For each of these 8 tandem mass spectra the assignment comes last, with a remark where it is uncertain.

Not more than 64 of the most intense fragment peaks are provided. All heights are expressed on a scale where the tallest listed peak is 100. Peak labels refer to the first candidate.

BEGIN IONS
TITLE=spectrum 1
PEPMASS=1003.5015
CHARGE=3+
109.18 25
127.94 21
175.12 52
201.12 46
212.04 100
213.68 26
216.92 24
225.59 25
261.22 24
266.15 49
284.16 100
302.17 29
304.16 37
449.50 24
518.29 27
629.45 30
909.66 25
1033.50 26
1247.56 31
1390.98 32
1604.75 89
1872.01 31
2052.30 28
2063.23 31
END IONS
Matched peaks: nothing assigned
Top hit: unassigned
Observed mass: 3007.483 Da

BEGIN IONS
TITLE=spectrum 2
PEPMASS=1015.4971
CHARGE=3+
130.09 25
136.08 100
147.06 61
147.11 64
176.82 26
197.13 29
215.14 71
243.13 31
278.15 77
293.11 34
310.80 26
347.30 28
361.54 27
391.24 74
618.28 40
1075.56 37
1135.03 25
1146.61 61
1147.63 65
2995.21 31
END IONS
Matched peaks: nothing assigned
Top hit: no confident match
Observed mass: 3043.469 Da

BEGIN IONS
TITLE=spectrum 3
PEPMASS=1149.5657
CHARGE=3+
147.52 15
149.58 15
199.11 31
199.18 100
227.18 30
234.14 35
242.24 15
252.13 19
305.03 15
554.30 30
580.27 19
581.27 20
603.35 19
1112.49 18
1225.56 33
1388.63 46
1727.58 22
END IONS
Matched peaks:
- y2+, 234.14
- b5+, 580.27
Top hit: VYYPGLADHPGAETHKSQSTGAGAVLSFELESK
Confidence in the match: possible, 60%
Observed mass: 3445.675 Da

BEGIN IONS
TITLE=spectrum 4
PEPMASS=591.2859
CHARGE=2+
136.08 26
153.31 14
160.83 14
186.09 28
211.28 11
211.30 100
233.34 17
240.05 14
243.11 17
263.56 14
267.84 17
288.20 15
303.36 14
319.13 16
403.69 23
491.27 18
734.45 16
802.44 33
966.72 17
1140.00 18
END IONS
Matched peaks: nothing assigned
Top hit: no reliable match
Observed mass: 1180.557 Da

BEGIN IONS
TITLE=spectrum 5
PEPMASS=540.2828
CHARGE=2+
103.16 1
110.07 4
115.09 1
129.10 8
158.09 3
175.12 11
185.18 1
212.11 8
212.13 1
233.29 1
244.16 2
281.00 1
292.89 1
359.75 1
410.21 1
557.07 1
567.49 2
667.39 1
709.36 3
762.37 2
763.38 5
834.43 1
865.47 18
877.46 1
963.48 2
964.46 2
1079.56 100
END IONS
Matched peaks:
- y1-NH3+, 158.09
- y1+, 175.12
- y7+, 709.36
- b7+, 763.38
- y8+, 865.47
- y9-NH3+, 963.48
- prec+, 1079.56
Top hit: VDRSAAYAAR
Confidence in the match: probable, 90%
Protein match: S-adenosylmethionine synthase (metK, P54419)
Observed mass: 1078.551 Da
Stretches of unproven order: V1-D2, S4-Y7

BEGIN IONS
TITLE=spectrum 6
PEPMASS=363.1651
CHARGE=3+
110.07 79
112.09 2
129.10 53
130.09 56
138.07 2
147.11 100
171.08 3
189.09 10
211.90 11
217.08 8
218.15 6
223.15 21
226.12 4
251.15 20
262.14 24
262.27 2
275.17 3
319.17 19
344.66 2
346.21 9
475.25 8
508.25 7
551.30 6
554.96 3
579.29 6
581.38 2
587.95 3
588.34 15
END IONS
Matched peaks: nothing assigned
Top hit: none found
Observed mass: 1086.473 Da

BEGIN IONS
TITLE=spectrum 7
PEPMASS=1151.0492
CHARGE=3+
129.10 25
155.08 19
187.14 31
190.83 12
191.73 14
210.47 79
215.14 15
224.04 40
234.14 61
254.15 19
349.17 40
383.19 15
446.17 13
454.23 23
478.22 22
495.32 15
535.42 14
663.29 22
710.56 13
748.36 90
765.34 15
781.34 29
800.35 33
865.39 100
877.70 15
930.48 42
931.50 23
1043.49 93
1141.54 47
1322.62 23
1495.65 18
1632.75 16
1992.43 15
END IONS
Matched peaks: nothing assigned
Top hit: unknown
Observed mass: 3450.126 Da

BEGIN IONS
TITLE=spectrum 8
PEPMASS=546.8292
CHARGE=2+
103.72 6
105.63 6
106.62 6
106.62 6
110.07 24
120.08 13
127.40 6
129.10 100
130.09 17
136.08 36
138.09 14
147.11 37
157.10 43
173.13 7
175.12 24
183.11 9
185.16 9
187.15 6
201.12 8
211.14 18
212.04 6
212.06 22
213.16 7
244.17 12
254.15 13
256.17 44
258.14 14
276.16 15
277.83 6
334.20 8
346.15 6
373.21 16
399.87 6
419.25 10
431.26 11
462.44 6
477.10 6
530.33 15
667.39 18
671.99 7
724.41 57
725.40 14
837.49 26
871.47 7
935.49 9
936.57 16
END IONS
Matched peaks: nothing assigned
Top hit: unknown
Observed mass: 1091.644 Da

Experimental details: Species sampled: Bacillus subtilis subsp. subtilis str. 168. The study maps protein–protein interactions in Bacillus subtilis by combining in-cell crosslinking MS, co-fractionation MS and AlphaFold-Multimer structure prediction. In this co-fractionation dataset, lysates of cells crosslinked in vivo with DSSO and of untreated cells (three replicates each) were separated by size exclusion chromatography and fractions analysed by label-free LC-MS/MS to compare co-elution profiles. Cleavage enzyme: trypsin. The measurements were made on Q Exactive.